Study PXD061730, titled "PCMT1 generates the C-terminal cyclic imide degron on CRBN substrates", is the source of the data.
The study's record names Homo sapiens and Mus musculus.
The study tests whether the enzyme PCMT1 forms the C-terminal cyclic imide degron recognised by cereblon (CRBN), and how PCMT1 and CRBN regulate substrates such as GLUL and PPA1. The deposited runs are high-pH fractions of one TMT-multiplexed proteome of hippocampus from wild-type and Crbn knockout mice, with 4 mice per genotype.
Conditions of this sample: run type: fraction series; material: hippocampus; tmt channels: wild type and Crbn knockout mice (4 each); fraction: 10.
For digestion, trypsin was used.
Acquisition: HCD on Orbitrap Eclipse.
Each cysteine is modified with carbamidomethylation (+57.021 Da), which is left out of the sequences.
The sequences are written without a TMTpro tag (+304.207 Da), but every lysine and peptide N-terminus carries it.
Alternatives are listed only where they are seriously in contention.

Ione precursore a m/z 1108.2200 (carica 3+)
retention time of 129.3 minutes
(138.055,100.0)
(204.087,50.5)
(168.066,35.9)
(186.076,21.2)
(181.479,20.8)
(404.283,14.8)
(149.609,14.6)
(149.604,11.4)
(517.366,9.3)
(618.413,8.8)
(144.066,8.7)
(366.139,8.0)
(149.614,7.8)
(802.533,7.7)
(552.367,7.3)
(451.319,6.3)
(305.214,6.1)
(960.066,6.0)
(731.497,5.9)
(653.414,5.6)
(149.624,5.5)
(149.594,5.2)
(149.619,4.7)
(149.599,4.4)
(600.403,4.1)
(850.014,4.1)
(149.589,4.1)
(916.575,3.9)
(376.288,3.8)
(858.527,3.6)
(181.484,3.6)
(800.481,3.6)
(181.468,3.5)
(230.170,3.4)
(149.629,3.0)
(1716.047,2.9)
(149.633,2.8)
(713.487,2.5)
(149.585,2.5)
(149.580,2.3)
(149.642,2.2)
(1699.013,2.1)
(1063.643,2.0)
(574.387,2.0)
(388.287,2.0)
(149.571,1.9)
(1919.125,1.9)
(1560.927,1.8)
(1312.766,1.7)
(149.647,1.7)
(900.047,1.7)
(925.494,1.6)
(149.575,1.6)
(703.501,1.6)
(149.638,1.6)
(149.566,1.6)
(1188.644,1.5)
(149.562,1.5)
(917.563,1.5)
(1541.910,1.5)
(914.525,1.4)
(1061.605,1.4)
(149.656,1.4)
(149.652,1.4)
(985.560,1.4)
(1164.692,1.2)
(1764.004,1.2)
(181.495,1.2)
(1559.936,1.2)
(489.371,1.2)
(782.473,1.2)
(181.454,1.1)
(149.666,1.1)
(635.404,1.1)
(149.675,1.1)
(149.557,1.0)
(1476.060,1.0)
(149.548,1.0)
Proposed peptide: VLTLANFTTK, glycosylated (about 1607 Da of glycan, composition uncertain)
Confidence: 0.90
Could also be: none close
Measured neutral mass: 3321.638 Da
Ions assigned: 138.055 is oxonium HexNAc fragment | 144.066 is oxonium HexNAc fragment | 168.066 is oxonium HexNAc-2H2O | 186.076 is oxonium HexNAc-H2O | 204.087 is oxonium HexNAc | 305.214 is tag ion | 366.139 is oxonium HexHexNAc | 376.288 is a1 | 404.283 is b1 | 451.319 is y1 | 489.371 is a2 | 517.366 is b2 | 552.367 is y2 | 600.403 is b3-H2O | 618.413 is b3 | 635.404 is y3-H2O | 653.414 is y3 | 703.501 is a4 | 713.487 is b4-H2O | 731.497 is b4 | 782.473 is y4-H2O | 800.481 is y4 | 802.533 is b5 | 858.527 is Y0²⁺ | 914.525 is y5 | 916.575 is b6 | 960.066 is Y1²⁺ | 985.560 is y6 | 1061.605 is Y2²⁺ | 1063.643 is b7 | 1164.692 is b8 | 1312.766 is y9 | 1716.047 is Y0 | 1919.125 is Y1